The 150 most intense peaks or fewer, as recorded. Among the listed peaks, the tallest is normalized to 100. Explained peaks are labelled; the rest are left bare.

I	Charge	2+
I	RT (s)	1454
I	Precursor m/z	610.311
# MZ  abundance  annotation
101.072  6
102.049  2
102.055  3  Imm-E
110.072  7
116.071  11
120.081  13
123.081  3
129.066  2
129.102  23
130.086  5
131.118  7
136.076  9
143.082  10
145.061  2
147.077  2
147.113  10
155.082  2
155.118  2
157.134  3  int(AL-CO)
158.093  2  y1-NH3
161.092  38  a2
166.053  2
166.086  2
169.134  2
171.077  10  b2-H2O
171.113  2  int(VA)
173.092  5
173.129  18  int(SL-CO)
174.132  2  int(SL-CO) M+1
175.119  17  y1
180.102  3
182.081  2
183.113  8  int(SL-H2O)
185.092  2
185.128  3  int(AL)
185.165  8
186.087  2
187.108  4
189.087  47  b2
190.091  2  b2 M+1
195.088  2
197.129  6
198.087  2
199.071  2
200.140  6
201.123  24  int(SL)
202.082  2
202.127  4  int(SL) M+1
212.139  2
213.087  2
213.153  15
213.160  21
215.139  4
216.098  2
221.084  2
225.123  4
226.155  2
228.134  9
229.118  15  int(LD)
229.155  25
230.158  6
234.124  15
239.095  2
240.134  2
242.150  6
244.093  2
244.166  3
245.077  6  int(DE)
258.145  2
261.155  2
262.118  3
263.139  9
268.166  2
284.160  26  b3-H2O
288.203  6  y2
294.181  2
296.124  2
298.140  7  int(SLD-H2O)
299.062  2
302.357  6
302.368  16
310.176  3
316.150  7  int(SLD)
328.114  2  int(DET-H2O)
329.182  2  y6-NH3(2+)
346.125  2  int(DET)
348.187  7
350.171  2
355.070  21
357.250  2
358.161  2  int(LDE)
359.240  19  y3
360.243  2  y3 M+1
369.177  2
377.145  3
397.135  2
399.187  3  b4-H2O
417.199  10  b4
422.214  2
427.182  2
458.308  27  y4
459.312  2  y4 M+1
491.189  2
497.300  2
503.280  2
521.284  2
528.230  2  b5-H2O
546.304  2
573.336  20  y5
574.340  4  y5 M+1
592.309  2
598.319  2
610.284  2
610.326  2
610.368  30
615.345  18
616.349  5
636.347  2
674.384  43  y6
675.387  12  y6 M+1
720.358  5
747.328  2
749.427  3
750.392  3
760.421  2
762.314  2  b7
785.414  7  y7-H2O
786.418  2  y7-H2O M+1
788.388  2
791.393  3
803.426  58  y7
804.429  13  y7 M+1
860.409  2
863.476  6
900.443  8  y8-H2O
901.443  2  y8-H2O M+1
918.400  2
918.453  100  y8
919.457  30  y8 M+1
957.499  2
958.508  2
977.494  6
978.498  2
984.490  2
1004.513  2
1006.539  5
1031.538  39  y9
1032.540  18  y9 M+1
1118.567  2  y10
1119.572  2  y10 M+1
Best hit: TSLDETDVALR (near certain, 99%)
Elemental formula: C50H86N14O21; Bond coverage: 10 of 10; Neutral mass: 1218.607 Da; Order taken from the database: none

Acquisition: Source organism: Legionella pneumophila. Digestion was done with trypsin. The mass spectrometer used was Q Exactive, with HCD as the fragmentation method.